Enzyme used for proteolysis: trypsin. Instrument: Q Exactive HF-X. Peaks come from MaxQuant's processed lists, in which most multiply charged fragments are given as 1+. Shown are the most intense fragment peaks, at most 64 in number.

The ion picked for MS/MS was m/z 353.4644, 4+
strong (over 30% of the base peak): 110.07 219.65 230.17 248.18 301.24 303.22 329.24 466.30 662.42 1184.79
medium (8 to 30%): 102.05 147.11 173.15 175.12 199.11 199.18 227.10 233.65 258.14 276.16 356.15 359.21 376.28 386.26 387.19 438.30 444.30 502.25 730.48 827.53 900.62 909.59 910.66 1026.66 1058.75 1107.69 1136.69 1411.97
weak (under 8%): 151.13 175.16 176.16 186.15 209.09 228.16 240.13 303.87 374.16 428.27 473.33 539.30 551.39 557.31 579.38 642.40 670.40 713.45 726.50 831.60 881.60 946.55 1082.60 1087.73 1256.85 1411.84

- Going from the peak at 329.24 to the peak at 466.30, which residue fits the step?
  That is a gap of 137.06, so it matches histidine (H) (residue mass 137.06).

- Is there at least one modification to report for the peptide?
  Yes. Reportable: a TMT 6/10/11-plex tag on the N-terminus and a TMT 6/10/11-plex tag on K8.

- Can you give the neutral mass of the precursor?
  1409.828 Da, obtained as 4 × (m/z − 1.00728).

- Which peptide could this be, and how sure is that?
  [TMT6plex]-VHLTPEEK[TMT6plex]
Conf.: 90%

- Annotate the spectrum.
  102.05 Imm-E, 110.07 Imm-H, 230.17 cleaved tag, 233.65 b2(2+), 301.24 a1, 329.24 b1, 356.15 PEE internal, 376.28 y1, 438.30 a2, 466.30 b2, 551.39 a3, 579.38 b3, 662.42 b4-H2O, 1082.60 y7

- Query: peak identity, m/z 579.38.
  m/z 579.38 is b3: the first 3 residues (VHL), charge 1+.

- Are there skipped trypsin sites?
  No.